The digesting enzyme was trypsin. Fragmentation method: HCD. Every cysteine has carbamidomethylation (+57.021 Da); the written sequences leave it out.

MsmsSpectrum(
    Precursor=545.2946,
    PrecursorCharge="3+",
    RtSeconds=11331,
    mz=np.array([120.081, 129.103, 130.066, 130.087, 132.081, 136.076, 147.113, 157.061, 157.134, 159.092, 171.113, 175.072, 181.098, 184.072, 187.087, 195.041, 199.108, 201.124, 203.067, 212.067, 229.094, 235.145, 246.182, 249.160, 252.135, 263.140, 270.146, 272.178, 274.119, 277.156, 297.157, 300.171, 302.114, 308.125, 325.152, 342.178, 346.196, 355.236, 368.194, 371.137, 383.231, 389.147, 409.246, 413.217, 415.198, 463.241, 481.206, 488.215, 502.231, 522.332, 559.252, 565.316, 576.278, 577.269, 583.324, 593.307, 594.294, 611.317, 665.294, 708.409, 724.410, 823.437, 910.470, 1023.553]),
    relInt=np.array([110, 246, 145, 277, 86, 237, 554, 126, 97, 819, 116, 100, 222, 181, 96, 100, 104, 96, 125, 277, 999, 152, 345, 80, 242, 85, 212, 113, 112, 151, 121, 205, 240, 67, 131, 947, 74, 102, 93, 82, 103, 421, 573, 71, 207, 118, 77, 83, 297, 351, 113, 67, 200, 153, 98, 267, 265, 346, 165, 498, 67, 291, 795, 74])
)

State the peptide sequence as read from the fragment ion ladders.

Charge 3+ and m/z 545.2946 put the neutral mass of the precursor at 1632.862 Da.

y series, C-terminal residue first, counted from water plus a proton (19.018):
y1 147.113: +128.095 = K
y2 246.182: +99.069 = V
y3 409.246: +163.064 = Y
y4 522.332: +113.086 = L/I
y5 708.409: +186.077 = W
y6 823.437: +115.028 = D
y7 910.470: +87.033 = S
y8 1023.553: +113.083 = L/I
How far from the last y ion to MH+? 610.32 = a gap, not read here

The b ions, taken from the N-terminus, build up from a proton (1.007):
b2 229.094: +228.087 = a gap that may be M + P, or N + N (this step gives no order)
b3 342.178: +113.084 = L/I
b? 611.317: +269.139 = a gap, not read here

Putting the steps together: (228.087 Da)L(269.139 Da)LSDWLYVK. This is not a full sequence. Any L could be I.

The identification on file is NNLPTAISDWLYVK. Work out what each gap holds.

228.087 Da is NN, whose residues add up to 228.086.
269.139 Da is PTA, whose residues add up to 269.138.
Total: 1632.851 Da calculated, 1632.862 Da from the precursor.

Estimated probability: 99%
Peak labels: 147.113 y1 | 246.182 y2 | 409.246 y3 | 522.332 y4 | 708.409 y5 | 823.437 y6 | 910.470 y7 | 1023.553 y8 | 229.094 b2 | 342.178 b3 | 611.317 b6 | 129.103 y1-H2O | 130.087 y1-NH3 | 346.196 y5-NH3 2+ | 212.067 b2-NH3 | 325.152 b3-NH3 | 593.307 b6-H2O | 594.294 b6-NH3 | 583.324 a6 | 171.113 int. PT-CO | 175.072 int. SD-CO | 181.098 int. PT-H2O | 199.108 int. PT | 201.124 int. IS | 203.067 int. SD | 235.145 int. YV-CO | 249.160 int. LY-CO | 252.135 int. PTA-H2O | 263.140 int. YV | 270.146 int. PTA | 272.178 int. WL-CO | 274.119 int. DW-CO | 277.156 int. LY | 300.171 int. WL | 302.114 int. DW | 371.137 int. SDW-H2O | 383.231 int. LPTA | 389.147 int. SDW | 415.198 int. DWL | 502.231 int. ISDW | 136.076 Y immonium | 159.092 W immonium